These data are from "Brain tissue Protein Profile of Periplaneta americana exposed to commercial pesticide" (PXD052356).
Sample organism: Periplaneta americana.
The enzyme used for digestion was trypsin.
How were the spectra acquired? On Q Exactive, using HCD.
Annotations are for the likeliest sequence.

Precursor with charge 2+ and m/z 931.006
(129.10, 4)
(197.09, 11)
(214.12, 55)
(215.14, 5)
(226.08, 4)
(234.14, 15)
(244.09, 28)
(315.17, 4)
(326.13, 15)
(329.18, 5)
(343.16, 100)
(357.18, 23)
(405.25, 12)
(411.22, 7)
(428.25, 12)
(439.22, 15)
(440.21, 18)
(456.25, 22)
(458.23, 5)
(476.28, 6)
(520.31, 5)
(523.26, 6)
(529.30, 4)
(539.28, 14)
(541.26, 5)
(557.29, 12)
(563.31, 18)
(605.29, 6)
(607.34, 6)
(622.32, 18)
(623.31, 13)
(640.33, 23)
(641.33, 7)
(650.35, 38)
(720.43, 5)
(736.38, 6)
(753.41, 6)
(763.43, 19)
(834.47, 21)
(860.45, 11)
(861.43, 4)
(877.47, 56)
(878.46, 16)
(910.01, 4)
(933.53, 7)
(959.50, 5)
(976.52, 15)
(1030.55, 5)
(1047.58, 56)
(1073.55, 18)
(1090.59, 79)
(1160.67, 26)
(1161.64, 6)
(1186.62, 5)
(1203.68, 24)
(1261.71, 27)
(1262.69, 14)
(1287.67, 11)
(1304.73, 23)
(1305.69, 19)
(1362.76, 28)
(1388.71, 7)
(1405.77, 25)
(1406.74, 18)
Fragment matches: y2 234.14 | y3 405.25 | y4 476.28 | y5 563.31 | y6 650.35 | y7 763.43 | y8 877.47 | y10 1090.59 | y11 1203.68 | y12 1304.73 | y13 1405.77 | b2 214.12 | b3 343.16 | b4 456.25 | b5 557.29 | y1-H2O 129.10 | y8-NH3 860.45 | y9-NH3 959.50 | y10-NH3 1073.55 | y12-NH3 1287.67 | b2-NH3 197.09 | b3-NH3 326.13 | b4-NH3 439.22 | b5-H2O 539.28 | b6-H2O 640.33 | b6-NH3 641.33 | b7-H2O 753.41 | a3 315.17 | a4 428.25 | a5 529.30 | internal LT 215.14 | internal NE-H2O 226.08 | internal NE 244.09 | internal TIN 329.18 | internal NEL 357.18 | internal NELT 458.23
Top candidate: VNELTTINVNLSSAK(+43.01)SK
Estimated confidence: 0.90
Calculated mass: 1859.9953 Da
Matched intensity: 66%
Bond coverage: 13 of 16
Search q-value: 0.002
Order taken from the database: V1-N2, N8-V9, S16-K17